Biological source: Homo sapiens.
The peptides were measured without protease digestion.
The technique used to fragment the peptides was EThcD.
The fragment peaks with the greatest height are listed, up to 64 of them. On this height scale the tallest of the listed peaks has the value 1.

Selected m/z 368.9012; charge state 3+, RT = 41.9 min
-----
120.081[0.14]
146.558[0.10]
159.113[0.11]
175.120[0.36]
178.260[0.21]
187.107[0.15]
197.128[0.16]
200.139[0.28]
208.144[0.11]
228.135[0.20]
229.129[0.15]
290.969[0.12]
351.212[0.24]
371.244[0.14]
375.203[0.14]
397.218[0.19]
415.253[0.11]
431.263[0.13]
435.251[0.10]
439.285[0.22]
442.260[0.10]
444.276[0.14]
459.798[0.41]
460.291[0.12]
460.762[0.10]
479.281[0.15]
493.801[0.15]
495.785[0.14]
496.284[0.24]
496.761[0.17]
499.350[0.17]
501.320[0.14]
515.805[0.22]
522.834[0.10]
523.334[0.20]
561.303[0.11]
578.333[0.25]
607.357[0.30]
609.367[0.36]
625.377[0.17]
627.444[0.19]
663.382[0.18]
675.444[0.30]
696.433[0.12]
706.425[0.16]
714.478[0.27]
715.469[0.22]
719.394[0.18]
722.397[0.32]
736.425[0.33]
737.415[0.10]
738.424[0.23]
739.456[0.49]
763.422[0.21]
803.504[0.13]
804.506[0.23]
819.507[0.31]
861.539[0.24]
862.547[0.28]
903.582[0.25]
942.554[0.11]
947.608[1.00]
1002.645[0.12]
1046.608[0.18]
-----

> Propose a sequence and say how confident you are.
SVVQFKIKR
Conf.: 99%

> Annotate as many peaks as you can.
- immonium F, 120.08
- a_2+, 159.11
- y_1+, 175.12
- b_2+, 187.11
- y_3-NH3++, 200.14
- internal VQF, 375.20
- c_4+, 431.26
- y_7++, 459.80
- z_8++, 501.32
- b_5+, 561.30
- c_5+, 578.33
- z_5+, 675.44
- c_6+, 706.43
- z_6+, 803.50
- z_6+H+, 804.51
- z_7+H+, 903.58
- c_8+, 947.61
- z_8+H+, 1002.65

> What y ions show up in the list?
y1 and y7.